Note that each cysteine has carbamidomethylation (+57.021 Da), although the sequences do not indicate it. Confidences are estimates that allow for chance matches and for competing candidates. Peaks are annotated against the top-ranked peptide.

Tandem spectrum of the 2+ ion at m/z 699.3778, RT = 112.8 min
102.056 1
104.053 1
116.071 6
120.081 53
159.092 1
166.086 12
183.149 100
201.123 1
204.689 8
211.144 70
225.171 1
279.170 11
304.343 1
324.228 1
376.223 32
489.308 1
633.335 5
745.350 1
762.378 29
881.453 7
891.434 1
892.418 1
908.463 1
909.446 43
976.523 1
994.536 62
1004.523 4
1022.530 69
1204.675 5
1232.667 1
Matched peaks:
m/z 102.056: immonium E
m/z 120.081: immonium F
m/z 166.086: y1
m/z 183.149: internal LP-CO
m/z 201.123: internal IS
m/z 211.144: internal LP
m/z 279.170: y2
m/z 324.228: internal LPI
m/z 376.223: y3
m/z 489.308: y4
m/z 633.335: b5
m/z 745.350: b6-NH3
m/z 762.378: b6
m/z 881.453: a7
m/z 891.434: b7-H2O
m/z 892.418: b7-NH3
m/z 909.446: b7
m/z 994.536: a8
m/z 1004.523: b8-H2O
m/z 1022.530: b8
m/z 1204.675: a10
m/z 1232.667: b10
ID: RISFEEFLPIF - near certain
Modified residues: none
Monoisotopic mass: 1396.7391 Da
Explained intensity: 96%
Cleavages seen: 6 of 10
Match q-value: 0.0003
Peptide ends: one end was not made by the enzyme
Order not fixed by the main ion series: R1-E5

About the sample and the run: Proteins were cut into peptides with trypsin. For these measurements the instrument was Q Exactive.